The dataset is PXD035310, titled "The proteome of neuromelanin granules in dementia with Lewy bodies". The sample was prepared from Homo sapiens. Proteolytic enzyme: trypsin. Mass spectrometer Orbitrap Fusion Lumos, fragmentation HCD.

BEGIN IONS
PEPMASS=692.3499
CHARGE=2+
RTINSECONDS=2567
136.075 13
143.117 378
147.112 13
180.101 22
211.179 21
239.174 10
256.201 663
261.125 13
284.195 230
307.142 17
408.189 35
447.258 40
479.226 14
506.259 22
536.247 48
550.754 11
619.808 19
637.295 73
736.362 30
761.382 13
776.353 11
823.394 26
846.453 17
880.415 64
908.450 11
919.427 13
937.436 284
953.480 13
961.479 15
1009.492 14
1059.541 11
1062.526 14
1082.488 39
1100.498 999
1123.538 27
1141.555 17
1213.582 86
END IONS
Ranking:
1. [+57.0215]-IIYGGSVTGATC[+57.0215]K: leaning
Peaks accounted for:
136.075  Y immonium
143.117  a1
147.112  y1
256.201  a2
284.195  b2
307.142  y2
408.189  y3
447.258  b3
479.226  y4
536.247  y5
550.754  y11 2+
637.295  y6
736.362  y7
823.394  y8
880.415  y9
919.427  y10-H2O
937.436  y10
1059.541  b11-H2O
1082.488  y11-H2O
1100.498  y11
1213.582  y12